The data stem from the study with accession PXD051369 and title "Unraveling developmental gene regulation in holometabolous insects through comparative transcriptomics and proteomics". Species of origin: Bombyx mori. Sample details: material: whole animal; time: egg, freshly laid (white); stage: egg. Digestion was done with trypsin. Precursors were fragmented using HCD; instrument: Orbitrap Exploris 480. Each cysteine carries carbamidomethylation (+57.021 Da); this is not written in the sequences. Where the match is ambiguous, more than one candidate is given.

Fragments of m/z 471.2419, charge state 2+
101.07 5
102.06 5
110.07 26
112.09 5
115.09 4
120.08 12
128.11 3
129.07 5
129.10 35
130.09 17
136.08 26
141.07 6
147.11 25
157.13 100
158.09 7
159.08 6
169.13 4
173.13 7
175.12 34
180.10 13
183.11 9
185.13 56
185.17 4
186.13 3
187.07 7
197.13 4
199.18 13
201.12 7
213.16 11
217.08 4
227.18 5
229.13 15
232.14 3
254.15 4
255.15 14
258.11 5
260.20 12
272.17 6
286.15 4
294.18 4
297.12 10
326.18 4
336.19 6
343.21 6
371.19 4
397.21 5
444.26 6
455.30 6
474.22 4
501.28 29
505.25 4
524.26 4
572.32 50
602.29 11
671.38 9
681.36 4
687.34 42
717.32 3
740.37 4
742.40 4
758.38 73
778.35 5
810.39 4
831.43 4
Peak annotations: 147.11: y1; 397.21: y3; 681.36: y7; 129.10: y1-H2O; 130.09: y1-NH3; 810.39: y8-H2O; 197.13: b2-CH4SO; 136.08: immonium Y
Putative peptide: IM[Oxidation]AAAAYSK
Est. probability: 0.90
Elemental formula: C41H68N10O13S | Calculated monoisotopic mass: 940.4688 Da | Error: +0.5 ppm | Cleavages seen: 3 of 8 | From protein: Inositol polyphosphate 1-phosphatase (101745603, A0A8R2AFX3) | Location: 112-120